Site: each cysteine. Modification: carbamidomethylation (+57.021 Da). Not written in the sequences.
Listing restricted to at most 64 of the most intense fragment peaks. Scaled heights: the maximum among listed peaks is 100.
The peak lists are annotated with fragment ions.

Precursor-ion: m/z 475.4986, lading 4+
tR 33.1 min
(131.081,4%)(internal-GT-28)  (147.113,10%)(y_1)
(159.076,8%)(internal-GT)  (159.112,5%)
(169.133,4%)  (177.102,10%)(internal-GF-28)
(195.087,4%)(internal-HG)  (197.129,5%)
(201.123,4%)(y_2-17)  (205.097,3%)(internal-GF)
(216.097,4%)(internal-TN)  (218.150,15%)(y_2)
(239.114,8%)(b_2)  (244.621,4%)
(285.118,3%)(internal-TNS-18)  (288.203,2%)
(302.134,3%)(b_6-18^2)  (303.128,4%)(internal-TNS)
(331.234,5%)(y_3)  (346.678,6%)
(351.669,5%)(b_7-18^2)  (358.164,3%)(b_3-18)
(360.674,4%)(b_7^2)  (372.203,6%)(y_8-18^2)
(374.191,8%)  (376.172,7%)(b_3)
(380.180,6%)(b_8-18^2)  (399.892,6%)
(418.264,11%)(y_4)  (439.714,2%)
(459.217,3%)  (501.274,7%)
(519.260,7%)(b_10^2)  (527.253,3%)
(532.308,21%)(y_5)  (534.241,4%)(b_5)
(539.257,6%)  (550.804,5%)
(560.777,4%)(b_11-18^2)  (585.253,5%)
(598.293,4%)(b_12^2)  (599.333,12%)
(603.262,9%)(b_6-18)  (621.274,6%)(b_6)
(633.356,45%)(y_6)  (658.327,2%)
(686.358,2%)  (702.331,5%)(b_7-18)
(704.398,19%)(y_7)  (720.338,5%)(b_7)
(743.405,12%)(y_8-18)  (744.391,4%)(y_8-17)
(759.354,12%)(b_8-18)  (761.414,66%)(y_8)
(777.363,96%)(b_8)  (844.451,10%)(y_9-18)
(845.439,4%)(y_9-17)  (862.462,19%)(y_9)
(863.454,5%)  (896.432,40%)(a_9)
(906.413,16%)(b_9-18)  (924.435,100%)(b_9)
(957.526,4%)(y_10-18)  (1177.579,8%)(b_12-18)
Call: THHGTSVGFLTGATNSLAK (prob. 0.99)
Formula: C82H131N25O27; Intensity explained: 87%; Bond coverage: 16 of 18; From protein: Amidohydrolase-related domain-containing protein (SMACR_09539, A0A8S9A0V4); Species: Sordaria macrospora

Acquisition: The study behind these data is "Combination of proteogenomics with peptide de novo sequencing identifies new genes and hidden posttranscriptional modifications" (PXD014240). The sample was prepared from Sordaria macrospora. Sample details: strain: R19027 (wild type); genotype: wild type; genome: PRJNA391581; material: mycelium; time: 7 days; medium: BMM liquid medium; method: trypsin digestion, pH 8. Cleaved with trypsin.